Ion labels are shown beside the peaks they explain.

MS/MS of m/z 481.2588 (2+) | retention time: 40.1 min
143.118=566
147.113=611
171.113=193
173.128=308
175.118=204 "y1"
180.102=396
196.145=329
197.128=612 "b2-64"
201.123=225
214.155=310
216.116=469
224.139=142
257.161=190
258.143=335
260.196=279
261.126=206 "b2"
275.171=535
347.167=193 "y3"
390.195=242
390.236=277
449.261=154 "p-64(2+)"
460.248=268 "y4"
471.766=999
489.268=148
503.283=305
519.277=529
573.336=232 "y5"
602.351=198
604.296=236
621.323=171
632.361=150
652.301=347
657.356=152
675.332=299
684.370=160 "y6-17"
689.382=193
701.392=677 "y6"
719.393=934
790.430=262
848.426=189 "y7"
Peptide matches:
  IM(+15.99)QLLGDR (prob. 99%)
PTMs: oxidation on M2 | Chemical formula: C40H72N12O13S | Theoretical neutral mass: 960.5063 Da | Intensity explained: 22% | Source protein: Amine oxidase [flavin-containing] A (MAOA, P21398) | Location: 230-237 | Taxon: Bos taurus | Neutral mass: 960.503 Da | Order taken from the database: G6-D7
Likely co-fragmented peptide: QISLEGSVK (2+, m/z 480.77): y1 147.113, y4 390.236, y5 519.277, y6 632.361, y7 719.393

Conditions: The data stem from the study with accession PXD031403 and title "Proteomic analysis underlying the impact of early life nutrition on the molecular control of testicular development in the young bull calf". Sample organism: Bos taurus. Protease used: trypsin. Setup: Q Exactive, HCD.